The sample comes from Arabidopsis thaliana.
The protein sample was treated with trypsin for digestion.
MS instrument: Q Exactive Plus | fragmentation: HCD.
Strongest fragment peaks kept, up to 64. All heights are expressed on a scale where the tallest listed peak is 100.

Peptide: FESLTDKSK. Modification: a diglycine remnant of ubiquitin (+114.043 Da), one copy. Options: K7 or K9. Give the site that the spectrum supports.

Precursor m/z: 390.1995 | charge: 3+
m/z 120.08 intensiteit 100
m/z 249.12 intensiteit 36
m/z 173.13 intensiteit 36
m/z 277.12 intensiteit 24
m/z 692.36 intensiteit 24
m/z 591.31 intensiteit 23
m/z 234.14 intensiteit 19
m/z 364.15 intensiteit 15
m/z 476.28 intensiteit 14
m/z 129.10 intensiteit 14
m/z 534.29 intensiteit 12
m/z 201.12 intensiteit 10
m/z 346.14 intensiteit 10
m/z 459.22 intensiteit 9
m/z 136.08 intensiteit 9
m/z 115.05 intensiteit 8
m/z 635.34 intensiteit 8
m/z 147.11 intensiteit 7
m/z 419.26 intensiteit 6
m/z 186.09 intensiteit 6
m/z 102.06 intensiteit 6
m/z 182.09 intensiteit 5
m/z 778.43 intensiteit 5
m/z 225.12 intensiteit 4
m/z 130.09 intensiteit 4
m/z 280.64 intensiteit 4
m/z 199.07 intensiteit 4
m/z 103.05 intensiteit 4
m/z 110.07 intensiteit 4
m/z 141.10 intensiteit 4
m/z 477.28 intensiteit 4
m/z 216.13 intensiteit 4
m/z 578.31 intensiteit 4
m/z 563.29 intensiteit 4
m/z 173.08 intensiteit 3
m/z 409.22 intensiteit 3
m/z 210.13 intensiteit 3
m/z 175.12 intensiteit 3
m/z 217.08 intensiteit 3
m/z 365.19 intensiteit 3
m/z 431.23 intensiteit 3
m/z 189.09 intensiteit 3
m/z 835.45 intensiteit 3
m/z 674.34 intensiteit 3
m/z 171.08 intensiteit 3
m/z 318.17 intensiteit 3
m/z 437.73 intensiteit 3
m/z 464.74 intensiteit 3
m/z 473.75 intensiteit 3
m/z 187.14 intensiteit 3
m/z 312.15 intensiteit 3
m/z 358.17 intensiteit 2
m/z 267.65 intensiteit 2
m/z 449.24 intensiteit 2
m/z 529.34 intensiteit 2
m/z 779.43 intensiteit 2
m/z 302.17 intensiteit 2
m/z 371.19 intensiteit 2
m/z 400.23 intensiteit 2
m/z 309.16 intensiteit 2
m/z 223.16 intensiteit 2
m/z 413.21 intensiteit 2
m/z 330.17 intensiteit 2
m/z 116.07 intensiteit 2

The site is K7, that is, FESLTDK(gg)SK. Localization to K7 is in line with y1 at 147.11 and y2 at 234.14; localization to K9 is not.

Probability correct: 99%
Ions assigned: 147.11 [y1 +K], 234.14 [y2 +S], 476.28 [y3 +K(gg)], 591.31 [y4 +D], 692.36 [y5 +T], 277.12 [b2 +FE], 364.15 [b3 +S], 129.10 [y1-H2O], 130.09 [y1-NH3], 216.13 [y2-H2O], 674.34 [y5-H2O], 437.73 [y7-H2O 2+], 346.14 [b3-H2O], 459.22 [b4-H2O], 249.12 [a2], 173.13 [int(SL-CO)], 189.09 [int(ES-CO)], 199.07 [int(ES-H2O)], 201.12 [int(SL)], 217.08 [int(ES)], 302.17 [int(SLT)], 330.17 [int(K(gg)S)], 358.17 [int(DK(gg))], 102.06 [imm. E], 120.08 [imm. F]